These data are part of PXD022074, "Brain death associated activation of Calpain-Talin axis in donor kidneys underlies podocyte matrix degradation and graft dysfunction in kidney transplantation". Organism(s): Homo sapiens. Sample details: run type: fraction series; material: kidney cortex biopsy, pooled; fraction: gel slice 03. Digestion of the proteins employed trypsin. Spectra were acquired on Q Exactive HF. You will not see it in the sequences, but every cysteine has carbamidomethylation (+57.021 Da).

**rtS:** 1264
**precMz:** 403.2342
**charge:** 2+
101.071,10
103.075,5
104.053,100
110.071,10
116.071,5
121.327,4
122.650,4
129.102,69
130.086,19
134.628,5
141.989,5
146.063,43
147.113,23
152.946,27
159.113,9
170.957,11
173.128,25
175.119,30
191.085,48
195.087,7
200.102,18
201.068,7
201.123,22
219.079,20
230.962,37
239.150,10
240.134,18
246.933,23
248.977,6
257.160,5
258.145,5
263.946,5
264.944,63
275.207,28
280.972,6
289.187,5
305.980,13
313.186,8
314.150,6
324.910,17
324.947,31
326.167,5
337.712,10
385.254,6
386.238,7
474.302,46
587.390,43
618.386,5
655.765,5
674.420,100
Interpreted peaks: {"y1": 147.11, "y2": 275.21, "y4": 474.30, "y5": 587.39, "y6": 674.42, "y6 2+": 337.71, "b2": 219.08, "y1-H2O": 129.10, "y1-NH3": 130.09, "y3-H2O": 385.25, "y3-NH3": 386.24, "b2-H2O": 201.07, "b3-H2O": 314.15, "a2": 191.09, "internal SL-CO": 173.13, "internal AQ": 200.10, "internal SL": 201.12, "internal QK": 257.16, "internal LAQ": 313.19, "imm. Q": 101.07, "imm. M": 104.05}
Likeliest peptide: MSLAQKK, probability 0.99
Mods: none | Mass error: +1.3 ppm | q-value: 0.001 | Protein: Large ribosomal subunit protein uL18 (RPL5, P46777) | Location: 271-277 | Taxon: Homo sapiens | Order not fixed by the main ion series: A4-Q5